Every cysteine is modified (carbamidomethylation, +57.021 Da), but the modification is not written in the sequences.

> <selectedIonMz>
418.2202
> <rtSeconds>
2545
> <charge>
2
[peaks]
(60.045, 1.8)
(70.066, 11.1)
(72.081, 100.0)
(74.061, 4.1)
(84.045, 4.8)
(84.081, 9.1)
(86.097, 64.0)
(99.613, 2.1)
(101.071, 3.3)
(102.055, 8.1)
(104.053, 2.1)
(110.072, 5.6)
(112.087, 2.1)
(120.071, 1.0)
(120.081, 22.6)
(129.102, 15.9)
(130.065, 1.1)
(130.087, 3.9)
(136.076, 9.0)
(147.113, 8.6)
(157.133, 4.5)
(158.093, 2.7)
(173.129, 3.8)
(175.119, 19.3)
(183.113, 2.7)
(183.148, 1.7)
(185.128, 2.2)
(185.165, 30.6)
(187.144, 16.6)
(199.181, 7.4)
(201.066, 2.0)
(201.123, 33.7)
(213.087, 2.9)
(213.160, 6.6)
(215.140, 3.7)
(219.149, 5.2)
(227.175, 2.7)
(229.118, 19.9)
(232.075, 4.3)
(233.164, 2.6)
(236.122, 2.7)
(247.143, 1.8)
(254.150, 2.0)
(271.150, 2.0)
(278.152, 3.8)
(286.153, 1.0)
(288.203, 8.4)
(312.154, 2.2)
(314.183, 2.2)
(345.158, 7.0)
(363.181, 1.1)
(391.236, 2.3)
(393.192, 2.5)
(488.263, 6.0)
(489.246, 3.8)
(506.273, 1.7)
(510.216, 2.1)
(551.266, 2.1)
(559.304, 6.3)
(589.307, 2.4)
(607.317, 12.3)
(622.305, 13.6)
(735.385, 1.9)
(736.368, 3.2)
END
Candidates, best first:
  VESMTLR (65%)
  anything else (35%)
Observed mass: 834.426 Da
Fragment ions: 175.119 -> y1 | 288.203 -> y2 | 607.317 -> y5 | 736.368 -> y6 | 229.118 -> b2 | 158.093 -> y1-NH3 | 589.307 -> y5-H2O | 201.123 -> a2 | 187.144 -> int. TL-CO | 215.140 -> int. TL | 60.045 -> Imm-S | 72.081 -> Imm-V | 74.061 -> Imm-T | 84.045 -> Imm-E-H2O | 86.097 -> Imm-L/I | 102.055 -> Imm-E | 104.053 -> Imm-M | 112.087 -> Imm-R-NH3
Probably mixed in: VLACLMK, 2+, precursor 417.73. Ions: 147.113 -> y1 | 213.160 -> b2 | 278.152 -> y2 | 391.236 -> y3 | 551.266 -> y4 | 622.305 -> y5 | 735.385 -> y6

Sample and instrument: The sample material stems from Nasonia vitripennis. Protease for the digest: trypsin. The mass spectrometer was Q Exactive HF.